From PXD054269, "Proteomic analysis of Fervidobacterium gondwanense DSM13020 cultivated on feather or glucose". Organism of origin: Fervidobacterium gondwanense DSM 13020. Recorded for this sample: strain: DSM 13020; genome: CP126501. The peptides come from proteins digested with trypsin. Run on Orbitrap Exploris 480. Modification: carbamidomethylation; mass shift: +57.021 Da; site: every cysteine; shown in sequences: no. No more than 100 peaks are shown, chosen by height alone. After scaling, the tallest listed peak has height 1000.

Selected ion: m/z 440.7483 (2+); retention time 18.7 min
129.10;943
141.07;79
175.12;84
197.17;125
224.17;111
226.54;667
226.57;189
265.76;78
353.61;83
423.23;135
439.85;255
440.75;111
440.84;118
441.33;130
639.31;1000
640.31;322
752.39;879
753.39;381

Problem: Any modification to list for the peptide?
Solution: Nope.

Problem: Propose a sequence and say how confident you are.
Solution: KLSETFR
Conf.: very strong
Alternatives: nothing close

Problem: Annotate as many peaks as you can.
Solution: y1 at 175.12, b2-H2O at 224.17, y3 at 423.23, y5 at 639.31, y5 13C at 640.31, y6 at 752.39

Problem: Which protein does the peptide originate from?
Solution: Beta-glucosidase (SAMN02745226_00449, A0A1M7S474), residues 479 to 485.

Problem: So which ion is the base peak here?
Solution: The peak at m/z 639.31 comes from y5, that is, the last 5 residues (SETFR), charge 1+.